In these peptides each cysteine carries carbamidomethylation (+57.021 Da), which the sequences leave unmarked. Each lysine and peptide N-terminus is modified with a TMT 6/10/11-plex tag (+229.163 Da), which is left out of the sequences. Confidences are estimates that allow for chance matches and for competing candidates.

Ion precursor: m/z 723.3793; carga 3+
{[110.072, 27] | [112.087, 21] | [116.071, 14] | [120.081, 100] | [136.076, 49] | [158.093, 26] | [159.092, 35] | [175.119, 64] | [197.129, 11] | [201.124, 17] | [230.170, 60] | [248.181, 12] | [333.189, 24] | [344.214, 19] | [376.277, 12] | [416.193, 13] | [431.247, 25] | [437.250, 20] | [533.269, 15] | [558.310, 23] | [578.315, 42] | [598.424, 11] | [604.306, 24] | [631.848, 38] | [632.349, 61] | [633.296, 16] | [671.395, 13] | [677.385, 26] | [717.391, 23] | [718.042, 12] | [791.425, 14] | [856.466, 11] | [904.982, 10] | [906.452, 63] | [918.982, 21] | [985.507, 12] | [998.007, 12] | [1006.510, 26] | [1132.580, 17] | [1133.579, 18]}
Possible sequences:
#1 NSFVNDIFERIAAEASR (very strong, 99%)
PTMs: only the fixed ones; Bond coverage: 12 of 16; Species: Drosophila melanogaster; Observed mass: 2167.116 Da; Stretches of unproven order: I7-E9, A13-E14, A15-S16
What each peak is: {"immonium R-NH3": 112.087, "immonium F": 120.081, "y1-NH3": 158.093, "y1": 175.119, "whole tag": 230.170, "y3": 333.189, "b1": 344.214, "b2": 431.247, "y8²⁺": 437.250, "y5": 533.269, "b3": 578.315, "y6": 604.306, "y11²⁺": 631.848, "b4": 677.385, "y7": 717.391, "b5": 791.425, "y8-NH3": 856.466, "b6": 906.452, "y9-NH3": 985.507, "y10-NH3": 1132.580, "y10-NH3+i": 1133.579}

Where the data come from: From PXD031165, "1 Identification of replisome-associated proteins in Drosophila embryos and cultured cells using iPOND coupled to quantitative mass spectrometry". Organism: Drosophila melanogaster. The sample: extract: iPOND streptavidin pull-down of EdU-labelled nascent chromatin; multiplexed conditions: EdU pulse and thymidine chase replicates. The peptides result from digestion with trypsin. Tandem mass spectra were obtained by HCD.